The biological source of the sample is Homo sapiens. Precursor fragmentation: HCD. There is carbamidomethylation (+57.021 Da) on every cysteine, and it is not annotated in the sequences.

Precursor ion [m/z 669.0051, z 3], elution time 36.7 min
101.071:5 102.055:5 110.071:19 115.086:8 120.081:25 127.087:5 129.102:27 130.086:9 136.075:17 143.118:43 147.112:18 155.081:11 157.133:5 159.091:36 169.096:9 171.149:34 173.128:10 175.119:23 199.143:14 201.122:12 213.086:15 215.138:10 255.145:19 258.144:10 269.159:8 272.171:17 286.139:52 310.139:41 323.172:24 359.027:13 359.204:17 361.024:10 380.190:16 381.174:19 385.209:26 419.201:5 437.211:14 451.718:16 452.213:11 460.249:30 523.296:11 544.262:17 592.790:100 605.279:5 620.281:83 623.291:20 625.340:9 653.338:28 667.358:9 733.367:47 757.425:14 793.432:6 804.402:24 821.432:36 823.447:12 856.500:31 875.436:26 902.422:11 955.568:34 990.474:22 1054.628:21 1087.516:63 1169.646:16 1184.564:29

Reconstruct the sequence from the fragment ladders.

Precursor m/z 669.0051 at 3+ works out to 2003.993 Da neutral mass.

y series (read from the C-terminus; start 19.018, water plus a proton):
y1 175.119: +156.101 = R
y2 272.171: +97.052 = P
y3 359.204: +87.033 = S
y4 460.249: +101.045 = T
y5 620.281: +160.032 = C(+57.02)
y6 733.367: +113.086 = L/I
y7 804.402: +71.035 = A
y8 875.436: +71.034 = A
y9 990.474: +115.038 = D
y10 1087.516: +97.042 = P
y11 1184.564: +97.048 = P
Remainder from the last y ion to MH+: 820.44 = a stretch of undetermined residues

b ladder, read from the N-terminal end, beginning with a proton (1.007):
b2 199.143: +198.136 = a gap consistent with V + V
b ion 653.338: +454.195 = a stretch of undetermined residues
b ion 821.432: +168.094 = perhaps A + P (order unknown)

Partial sequence: <gap 198.136><gap 454.195><gap 168.094>PPDAALCTSPR. L is written for L/I.

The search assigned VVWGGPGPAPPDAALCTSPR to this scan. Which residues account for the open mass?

198.136 = VV (calculated 198.137)
454.195 = WGGPG (calculated 454.196)
168.094 = PA (calculated 168.090)
Total: 2003.989 Da calculated, 2003.993 Da from the precursor.

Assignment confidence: very high, 99%
Peak annotations:
- int GP-CO, 127.087
- int GP, 155.081
- immonium W, 159.091
- int PA, 169.096
- a2, 171.149
- y1, 175.119
- b2, 199.143
- int PD, 213.086
- y2-NH3, 255.145
- y2, 272.171
- int TSP, 286.139
- int PPD, 310.139
- int PGPA, 323.172
- y3, 359.204
- int APPD, 381.174
- int PPDAA, 452.213
- y4, 460.249
- y10++, 544.262
- y11++, 592.790
- y5, 620.281
- a7, 625.340
- b7, 653.338
- y6, 733.367
- a9, 793.432
- y7, 804.402
- b9, 821.432
- y8, 875.436
- y9, 990.474
- y10, 1087.516
- y11, 1184.564